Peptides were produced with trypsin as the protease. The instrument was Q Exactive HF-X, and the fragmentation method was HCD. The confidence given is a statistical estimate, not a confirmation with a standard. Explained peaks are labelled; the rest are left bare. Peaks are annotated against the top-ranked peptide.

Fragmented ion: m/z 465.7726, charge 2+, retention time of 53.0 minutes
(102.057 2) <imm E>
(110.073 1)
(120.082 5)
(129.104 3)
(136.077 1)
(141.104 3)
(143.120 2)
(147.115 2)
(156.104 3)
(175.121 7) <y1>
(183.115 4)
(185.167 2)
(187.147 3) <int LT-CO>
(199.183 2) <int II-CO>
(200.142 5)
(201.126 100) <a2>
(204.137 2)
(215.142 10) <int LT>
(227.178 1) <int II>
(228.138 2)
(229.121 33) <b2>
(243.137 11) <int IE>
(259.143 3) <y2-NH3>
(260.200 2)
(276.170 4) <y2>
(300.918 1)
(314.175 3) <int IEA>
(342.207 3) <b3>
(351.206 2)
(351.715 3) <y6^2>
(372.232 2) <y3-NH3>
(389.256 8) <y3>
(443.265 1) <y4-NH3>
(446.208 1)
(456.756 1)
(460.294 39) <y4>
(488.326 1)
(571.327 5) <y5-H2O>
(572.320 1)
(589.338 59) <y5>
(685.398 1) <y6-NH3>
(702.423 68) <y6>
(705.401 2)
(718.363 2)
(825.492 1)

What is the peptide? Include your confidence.
DIIEALTR (99%)

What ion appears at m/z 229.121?
Assignment for m/z 229.121: b2, i.e. the first 2 residues (DI), charge 1+.

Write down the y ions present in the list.
y1, y2, y3, y4, y5 and y6.